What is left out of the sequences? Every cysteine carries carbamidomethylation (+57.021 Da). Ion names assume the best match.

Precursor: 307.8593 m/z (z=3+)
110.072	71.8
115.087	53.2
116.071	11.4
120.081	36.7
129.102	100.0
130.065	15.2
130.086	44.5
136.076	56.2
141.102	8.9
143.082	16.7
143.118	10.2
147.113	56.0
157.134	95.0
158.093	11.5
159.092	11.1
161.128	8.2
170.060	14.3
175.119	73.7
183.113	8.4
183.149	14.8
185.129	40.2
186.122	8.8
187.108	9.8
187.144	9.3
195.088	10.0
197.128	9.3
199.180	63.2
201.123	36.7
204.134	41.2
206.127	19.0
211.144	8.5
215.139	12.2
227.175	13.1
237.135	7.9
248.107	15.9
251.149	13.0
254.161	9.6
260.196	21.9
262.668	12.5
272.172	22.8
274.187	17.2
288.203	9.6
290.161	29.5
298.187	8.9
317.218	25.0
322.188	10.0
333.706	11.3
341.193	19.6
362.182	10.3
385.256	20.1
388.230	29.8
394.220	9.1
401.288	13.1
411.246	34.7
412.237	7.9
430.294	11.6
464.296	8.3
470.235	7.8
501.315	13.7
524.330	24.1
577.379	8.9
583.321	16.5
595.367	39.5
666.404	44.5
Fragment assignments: 175.119 y1; 274.187 y2; 411.246 y3; 206.127 y3++; 524.330 y4; 262.668 y4++; 595.367 y5; 298.187 y5++; 666.404 y6; 333.706 y6++; 143.082 b2; 158.093 y1-NH3; 394.220 y3-NH3; 115.087 a2; 322.188 int. ALH; 110.072 Imm-H
Hits: {"AALAALHVR": "99%"}
Mods: none; Calculated monoisotopic mass: 920.5556 Da; Matched intensity: 30%; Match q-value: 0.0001; Species: Neurospora crassa; Neutral mass: 920.556 Da

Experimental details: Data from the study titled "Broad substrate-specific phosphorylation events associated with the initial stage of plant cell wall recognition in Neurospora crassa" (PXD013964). Species: Neurospora crassa. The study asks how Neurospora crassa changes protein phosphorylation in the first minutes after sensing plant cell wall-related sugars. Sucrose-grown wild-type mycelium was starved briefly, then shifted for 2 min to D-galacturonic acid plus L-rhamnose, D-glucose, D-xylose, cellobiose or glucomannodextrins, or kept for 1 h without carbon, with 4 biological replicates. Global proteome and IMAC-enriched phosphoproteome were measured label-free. Conditions of this sample: strain: FGSC 2489; genotype: wild type; medium: Vogel's salts, pre-grown on 2% sucrose; treatment: glucomannodextrins; dose: 2 mM; time: 2 minute. The protein sample was treated with trypsin for digestion. The data come from Q Exactive.